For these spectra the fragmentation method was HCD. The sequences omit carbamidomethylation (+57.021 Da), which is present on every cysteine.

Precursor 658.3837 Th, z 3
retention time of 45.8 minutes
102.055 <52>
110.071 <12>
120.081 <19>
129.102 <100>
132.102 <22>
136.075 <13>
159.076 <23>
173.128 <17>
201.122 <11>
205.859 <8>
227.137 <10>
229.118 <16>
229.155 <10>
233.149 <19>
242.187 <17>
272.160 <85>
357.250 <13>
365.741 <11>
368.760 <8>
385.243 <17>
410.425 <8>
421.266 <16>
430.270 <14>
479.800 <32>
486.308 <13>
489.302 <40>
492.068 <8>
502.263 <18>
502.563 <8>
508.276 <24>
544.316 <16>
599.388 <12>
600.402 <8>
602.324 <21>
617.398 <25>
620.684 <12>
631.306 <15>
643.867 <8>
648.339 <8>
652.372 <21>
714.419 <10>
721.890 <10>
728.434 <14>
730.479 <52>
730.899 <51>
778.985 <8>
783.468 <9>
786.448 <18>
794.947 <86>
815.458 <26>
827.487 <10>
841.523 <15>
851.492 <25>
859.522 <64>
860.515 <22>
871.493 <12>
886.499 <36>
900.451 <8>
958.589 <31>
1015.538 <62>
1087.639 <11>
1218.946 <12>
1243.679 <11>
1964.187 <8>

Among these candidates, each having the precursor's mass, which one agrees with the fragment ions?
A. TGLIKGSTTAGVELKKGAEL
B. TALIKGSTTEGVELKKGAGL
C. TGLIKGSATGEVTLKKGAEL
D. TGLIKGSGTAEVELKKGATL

The answer is D. Totals of matched b and y ions: 7 for A, 2 for B, 17 for C and 23 for D.

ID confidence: secure
Fragment annotation: 132.102 -> y1 | 233.149 -> y2 | 489.302 -> y5 | 617.398 -> y6 | 730.479 -> y7 | 365.741 -> y7²⁺ | 859.522 -> y8 | 430.270 -> y8²⁺ | 958.589 -> y9 | 479.800 -> y9²⁺ | 1087.639 -> y10 | 544.316 -> y10²⁺ | 730.899 -> y15²⁺ | 794.947 -> y16²⁺ | 851.492 -> y17²⁺ | 159.076 -> b2 | 272.160 -> b3 | 385.243 -> b4 | 714.419 -> b8 | 815.458 -> b9 | 886.499 -> b10 | 1015.538 -> b11 | 508.276 -> b11²⁺ | 599.388 -> y6-H2O | 841.523 -> y8-H2O | 421.266 -> y8-H2O²⁺ | 721.890 -> y15-H2O²⁺ | 357.250 -> a4 | 652.372 -> p-H2O³⁺ | 201.122 -> EV-CO internal | 229.118 -> EV internal | 242.187 -> IK internal | 102.055 -> imm(E)